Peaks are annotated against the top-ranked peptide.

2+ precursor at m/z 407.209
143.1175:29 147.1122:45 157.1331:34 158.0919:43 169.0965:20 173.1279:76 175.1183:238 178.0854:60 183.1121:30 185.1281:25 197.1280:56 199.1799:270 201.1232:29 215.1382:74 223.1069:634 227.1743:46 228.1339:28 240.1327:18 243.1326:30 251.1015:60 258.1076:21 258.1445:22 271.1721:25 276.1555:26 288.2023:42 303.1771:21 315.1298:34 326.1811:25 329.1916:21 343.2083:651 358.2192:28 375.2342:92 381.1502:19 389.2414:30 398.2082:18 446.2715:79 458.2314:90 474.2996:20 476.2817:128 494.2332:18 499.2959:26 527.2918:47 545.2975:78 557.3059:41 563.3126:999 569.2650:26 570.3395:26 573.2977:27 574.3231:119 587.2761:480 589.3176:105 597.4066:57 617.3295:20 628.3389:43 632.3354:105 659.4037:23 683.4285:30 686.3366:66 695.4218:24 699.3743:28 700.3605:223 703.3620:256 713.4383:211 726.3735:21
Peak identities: y1 +R 175.12 | y2 +L 288.20 | y4 +ST 476.28 | y5 +S 563.31 | y6 +Y 726.37 | b2 +SY 251.10 | y1-NH3 158.09 | y2-NH3 271.17 | y5-H2O 545.30 | a2 223.11
Likeliest peptide: SYSSTLR
P(correct): 0.98
Chemical formula: C34H56N10O13
From protein: Myotubularin-related protein 10 (MTMR10, Q9NXD2)
Position in protein: 579-585
Observed mass: 812.403 Da
Residues the ladder does not order: S4-T5

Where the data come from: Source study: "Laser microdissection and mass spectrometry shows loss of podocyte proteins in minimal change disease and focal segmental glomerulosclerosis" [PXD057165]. Species sampled: Homo sapiens. Conditions of this sample: material: kidney glomeruli (laser-microdissected, FFPE biopsy); clinical group: membranous nephropathy. Digested with trypsin. Measured on Q Exactive.